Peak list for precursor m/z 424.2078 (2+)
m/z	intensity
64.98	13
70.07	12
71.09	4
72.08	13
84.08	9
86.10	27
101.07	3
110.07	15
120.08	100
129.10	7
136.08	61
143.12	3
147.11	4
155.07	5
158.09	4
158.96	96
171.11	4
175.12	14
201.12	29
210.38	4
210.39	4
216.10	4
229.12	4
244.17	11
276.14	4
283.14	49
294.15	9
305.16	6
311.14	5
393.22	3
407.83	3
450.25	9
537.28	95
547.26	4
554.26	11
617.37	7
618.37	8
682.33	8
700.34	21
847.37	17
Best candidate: FYSGAFR (prob. 99%)
Modified residues: none
Molecular formula: C41H54N10O10
Mass error: -1.6 ppm
Intensity explained: 54%
Bond coverage: 5 of 6
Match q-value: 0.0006
Species: Nitrososphaera viennensis
Precursor neutral mass: 846.401 Da
Order not fixed by the main ion series: A5-F6
Peak identities:
- y1, 175.12
- y3, 393.22
- y4, 450.25
- y5, 537.28
- y6, 700.34
- b2, 311.14
- y1-NH3, 158.09
- y2-NH3, 305.16
- y6-H2O, 682.33
- a2, 283.14
- internal SGA, 216.10
- Imm-F, 120.08
- Imm-Y, 136.08

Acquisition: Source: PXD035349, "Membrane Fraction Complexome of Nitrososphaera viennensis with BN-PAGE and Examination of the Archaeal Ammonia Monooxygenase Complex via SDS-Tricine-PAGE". Sample from Nitrososphaera viennensis EN76. Digestion: trypsin. Instrument | Q Exactive HF. Where isotope peaks gave a fragment's charge, it was converted to its singly charged m/z.